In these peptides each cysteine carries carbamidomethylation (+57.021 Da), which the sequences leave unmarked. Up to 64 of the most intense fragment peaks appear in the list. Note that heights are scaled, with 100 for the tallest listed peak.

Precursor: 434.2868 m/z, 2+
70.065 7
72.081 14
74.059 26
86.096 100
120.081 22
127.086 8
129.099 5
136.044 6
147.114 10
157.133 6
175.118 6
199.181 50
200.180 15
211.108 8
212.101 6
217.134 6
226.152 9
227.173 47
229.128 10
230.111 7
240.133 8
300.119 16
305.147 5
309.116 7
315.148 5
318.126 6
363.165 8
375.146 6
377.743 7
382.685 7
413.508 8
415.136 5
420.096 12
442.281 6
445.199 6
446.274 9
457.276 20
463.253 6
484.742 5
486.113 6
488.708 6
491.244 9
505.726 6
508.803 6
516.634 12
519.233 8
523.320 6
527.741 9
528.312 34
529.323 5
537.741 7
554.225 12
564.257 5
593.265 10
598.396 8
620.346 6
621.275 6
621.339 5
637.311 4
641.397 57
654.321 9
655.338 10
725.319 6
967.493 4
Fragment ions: immonium L/I at 86.096, y_6 at 641.397, a_2 at 199.181, b_2 at 227.173, y_5 at 528.312, y_4 at 457.276, immonium V at 72.081, y_1 at 147.114, y_7++ at 377.743, immonium P at 70.065, PN internal at 212.101
First choice: LLLAPNVK
Conf.: 98%
Calculated monoisotopic mass: 866.5589 Da | Error: +0.1 ppm | Share of listed intensity explained: 45% | Cleavages seen: 5 of 7 | Precursor neutral mass: 866.559 Da

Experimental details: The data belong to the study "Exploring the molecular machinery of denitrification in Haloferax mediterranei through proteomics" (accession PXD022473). Sampled organism(s): Haloferax mediterranei ATCC 33500. Proteolytic enzyme: trypsin. The fragmentation method was CID.